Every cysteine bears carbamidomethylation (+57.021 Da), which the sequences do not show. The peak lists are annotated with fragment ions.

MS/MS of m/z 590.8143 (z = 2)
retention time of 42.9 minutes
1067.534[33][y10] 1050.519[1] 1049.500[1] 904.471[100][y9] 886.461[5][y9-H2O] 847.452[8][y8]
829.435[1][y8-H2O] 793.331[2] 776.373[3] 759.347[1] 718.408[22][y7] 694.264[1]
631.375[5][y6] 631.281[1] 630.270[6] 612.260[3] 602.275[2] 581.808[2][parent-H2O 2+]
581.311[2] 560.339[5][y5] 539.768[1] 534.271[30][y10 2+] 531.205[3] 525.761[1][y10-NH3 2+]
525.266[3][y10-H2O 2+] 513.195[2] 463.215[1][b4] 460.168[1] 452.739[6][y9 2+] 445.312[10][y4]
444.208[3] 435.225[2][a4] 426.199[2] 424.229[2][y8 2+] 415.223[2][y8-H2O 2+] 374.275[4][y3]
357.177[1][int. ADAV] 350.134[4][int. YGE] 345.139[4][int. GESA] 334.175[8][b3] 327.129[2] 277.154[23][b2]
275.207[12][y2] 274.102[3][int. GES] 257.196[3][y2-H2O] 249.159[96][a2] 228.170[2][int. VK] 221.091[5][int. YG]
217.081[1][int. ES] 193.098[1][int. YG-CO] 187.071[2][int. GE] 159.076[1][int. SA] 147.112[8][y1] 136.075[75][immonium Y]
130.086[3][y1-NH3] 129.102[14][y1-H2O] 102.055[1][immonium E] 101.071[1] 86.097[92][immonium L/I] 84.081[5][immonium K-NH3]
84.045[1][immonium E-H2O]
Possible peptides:
- IYGESADAVKK	99%
Modifications: none
Elemental formula: C52H85N13O18
Calculated monoisotopic mass: 1179.6136 Da
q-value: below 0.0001
From protein: RNA-binding protein FXR1 (FXR1, P51114)
Protein's organism: Homo sapiens
Neutral mass: 1179.614 Da

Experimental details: The study covers Homo sapiens and Mus musculus. The protease here was trypsin. The instrument was Q Exactive.